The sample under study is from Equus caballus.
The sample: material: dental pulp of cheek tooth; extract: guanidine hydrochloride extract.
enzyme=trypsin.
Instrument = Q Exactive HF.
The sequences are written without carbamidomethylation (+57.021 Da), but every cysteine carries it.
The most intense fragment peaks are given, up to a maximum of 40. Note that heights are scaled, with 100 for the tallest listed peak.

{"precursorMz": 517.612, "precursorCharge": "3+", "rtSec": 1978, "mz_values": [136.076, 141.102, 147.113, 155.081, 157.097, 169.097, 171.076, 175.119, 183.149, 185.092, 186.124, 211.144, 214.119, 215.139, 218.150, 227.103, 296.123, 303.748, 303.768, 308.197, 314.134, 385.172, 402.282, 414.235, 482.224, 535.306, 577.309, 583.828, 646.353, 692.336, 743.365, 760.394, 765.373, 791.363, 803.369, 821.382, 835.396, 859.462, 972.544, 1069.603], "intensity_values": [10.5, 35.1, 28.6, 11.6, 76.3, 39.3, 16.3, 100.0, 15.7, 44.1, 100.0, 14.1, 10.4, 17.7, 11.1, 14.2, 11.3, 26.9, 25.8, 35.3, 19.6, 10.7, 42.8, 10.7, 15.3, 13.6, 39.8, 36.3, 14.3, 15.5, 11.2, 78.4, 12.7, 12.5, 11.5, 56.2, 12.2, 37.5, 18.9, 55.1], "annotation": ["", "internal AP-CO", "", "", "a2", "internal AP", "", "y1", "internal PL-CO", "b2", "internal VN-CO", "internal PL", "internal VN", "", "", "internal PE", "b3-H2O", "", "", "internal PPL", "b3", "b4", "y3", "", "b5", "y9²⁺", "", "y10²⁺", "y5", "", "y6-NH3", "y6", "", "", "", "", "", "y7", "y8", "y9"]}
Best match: SPEAPPLVNEDVKR - confident
Calculated mass: 1549.8100 Da; Intensity explained: 73%; Cleavages seen: 10 of 13; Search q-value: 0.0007; Observed mass: 1549.814 Da